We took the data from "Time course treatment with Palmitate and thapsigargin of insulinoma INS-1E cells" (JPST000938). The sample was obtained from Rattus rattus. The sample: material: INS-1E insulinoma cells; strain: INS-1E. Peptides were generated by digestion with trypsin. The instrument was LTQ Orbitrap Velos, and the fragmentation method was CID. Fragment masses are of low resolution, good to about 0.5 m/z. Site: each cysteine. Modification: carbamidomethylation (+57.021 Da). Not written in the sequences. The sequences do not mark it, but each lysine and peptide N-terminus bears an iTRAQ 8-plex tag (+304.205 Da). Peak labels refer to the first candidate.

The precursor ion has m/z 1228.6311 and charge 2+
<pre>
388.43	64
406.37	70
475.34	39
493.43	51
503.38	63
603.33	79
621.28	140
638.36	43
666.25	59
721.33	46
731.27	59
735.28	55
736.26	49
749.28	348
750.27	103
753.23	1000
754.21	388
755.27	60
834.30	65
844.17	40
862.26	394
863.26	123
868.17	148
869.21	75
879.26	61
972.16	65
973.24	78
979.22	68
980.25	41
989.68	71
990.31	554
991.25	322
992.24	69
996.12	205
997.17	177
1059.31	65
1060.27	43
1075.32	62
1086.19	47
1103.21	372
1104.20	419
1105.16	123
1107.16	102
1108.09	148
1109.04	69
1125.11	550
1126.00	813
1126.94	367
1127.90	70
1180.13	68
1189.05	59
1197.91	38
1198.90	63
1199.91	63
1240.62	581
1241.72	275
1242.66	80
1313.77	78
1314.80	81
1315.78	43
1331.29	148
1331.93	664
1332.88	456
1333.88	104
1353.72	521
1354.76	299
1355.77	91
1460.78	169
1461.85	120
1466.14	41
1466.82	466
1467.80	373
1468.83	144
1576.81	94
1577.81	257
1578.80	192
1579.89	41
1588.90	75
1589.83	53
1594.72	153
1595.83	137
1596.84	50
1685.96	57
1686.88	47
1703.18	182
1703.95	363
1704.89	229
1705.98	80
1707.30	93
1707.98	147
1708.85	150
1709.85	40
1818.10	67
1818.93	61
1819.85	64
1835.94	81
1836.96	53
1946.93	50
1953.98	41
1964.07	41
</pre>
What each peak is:
666.25 → y5+
753.23 → y6+ +S
868.17 → y7+ +D
996.12 → y8+ +Q
1125.11 → y9+ +E
1240.62 → y10+ +D
1353.72 → y11+ +I
1466.82 → y12+ +L
1594.72 → y13+ +Q
1707.98 → y14+ +L
1835.94 → y15+ +Q
621.28 → b3+ +TSQ
749.28 → b4+ +Q
862.26 → b5+ +L
990.31 → b6+ +Q
1460.78 → b10+
1588.90 → b11+ +Q
1703.95 → b12+ +D
1953.98 → b14+ +SY
735.28 → y6-H2O+
1946.93 → y16-NH3+
475.34 → b2-H2O+
603.33 → b3-H2O+
731.27 → b4-H2O+
1313.77 → b9-H2O+
721.33 → a4+
834.30 → a5+
750.27 → b4+ 13C
754.21 → y6+ 13C
863.26 → b5+ 13C
869.21 → y7+ 13C
991.25 → b6+ 13C
1241.72 → y10+ 13C
1354.76 → y11+ 13C
1461.85 → b10+ 13C
1467.80 → y12+ 13C
1589.83 → b11+ 13C
1595.83 → y13+ 13C
1704.89 → b12+ 13C
1708.85 → y14+ 13C
1836.96 → y15+ 13C
Sequence: TSQQLQLIDEQDSYIQSR
Confidence: confident, 99%
Elemental formula: C97[13C]7H170N29[15N]O38 | Monoisotopic mass: 2455.2498 Da | Precursor error: -0.9 ppm | Bonds covered: 12 of 17 | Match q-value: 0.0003 | Order taken from the database: T1-Q3, I15-R18